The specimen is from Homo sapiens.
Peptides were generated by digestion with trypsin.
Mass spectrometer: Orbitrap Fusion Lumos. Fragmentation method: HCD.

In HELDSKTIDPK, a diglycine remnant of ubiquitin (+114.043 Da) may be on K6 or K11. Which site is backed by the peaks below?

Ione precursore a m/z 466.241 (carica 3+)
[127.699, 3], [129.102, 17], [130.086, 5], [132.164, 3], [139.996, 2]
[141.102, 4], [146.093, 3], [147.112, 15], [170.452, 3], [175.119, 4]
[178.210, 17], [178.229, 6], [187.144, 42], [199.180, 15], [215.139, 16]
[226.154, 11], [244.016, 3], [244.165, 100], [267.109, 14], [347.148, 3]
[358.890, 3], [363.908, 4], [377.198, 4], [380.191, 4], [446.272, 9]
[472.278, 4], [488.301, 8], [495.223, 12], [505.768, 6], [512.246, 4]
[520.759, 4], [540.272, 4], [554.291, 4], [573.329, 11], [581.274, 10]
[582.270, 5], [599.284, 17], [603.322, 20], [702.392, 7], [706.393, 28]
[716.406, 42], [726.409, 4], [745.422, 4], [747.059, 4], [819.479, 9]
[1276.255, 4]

The site is K6, and the peptide is written HELDSK[+114.0429]TIDPK. Compatible with y1 at 147.112, y2 at 244.165 and y5 at 573.329: K6. Not compatible: K11.

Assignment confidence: 99%
Ions assigned:
  129.102 y1-H2O
  130.086 y1-NH3
  147.112 y1
  226.154 y2-H2O
  244.165 y2
  267.109 b2
  380.191 b3
  472.278 y4
  495.223 b4
  573.329 y5